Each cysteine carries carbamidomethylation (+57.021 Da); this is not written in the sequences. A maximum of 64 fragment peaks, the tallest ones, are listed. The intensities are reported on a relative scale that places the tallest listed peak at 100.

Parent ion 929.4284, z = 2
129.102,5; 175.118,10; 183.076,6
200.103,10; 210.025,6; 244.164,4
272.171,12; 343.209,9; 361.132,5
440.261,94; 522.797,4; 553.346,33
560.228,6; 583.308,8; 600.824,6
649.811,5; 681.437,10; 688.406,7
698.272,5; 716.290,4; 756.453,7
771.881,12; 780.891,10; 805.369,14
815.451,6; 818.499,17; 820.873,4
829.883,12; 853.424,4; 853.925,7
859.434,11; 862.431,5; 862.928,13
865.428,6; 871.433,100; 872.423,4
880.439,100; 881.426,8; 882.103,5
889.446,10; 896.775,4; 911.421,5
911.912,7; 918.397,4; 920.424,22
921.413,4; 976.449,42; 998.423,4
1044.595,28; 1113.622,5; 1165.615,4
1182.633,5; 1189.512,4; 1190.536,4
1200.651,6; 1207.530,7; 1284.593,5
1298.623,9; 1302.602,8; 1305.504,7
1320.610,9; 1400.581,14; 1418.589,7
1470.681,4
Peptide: AQSGTDSS(+79.97)PEHKIPAPR
Match probability: 90%
Other possibilities: AQSGTDS(+79.97)SPEHKIPAPR (10%)
Modified residues: phosphorylation on S8
Theoretical neutral mass: 1856.8418 Da
Mass error: +0.2 ppm
Explained intensity: 57%
Protein's organism: Mus musculus
Precursor neutral mass: 1856.842 Da
Peak identities (best match):
175.118,y1
183.076,b2-NH3
200.103,b2
272.171,y2
343.209,y3
361.132,internal SGTD
440.261,y4
522.797,y9²⁺
553.346,y5
560.228,b6
600.824,y11-H3PO4²⁺
649.811,y11²⁺
681.437,y6
716.290,b8-H3PO4
780.891,y15-H3PO4²⁺
818.499,y7
820.873,y15-H2O²⁺
829.883,y15²⁺
880.439,precursor-H3PO4²⁺
920.424,precursor-H2O²⁺
1044.595,y9
1113.622,y10-H3PO4
1200.651,y11-H3PO4
1207.530,b12-H3PO4
1298.623,y11
1305.504,b12
1320.610,b13-H3PO4
1400.581,b13-H2O
1418.589,b13

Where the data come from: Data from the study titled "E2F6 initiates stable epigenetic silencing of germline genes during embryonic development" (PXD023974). Organism: Mus musculus. Sample conditions: strain: E14TG2a embryonic stem cells; material: nuclear extract; genotype: control (no tagged E2F6); treatment: anti-HA immunoprecipitation. Which instrument? Q Exactive Plus.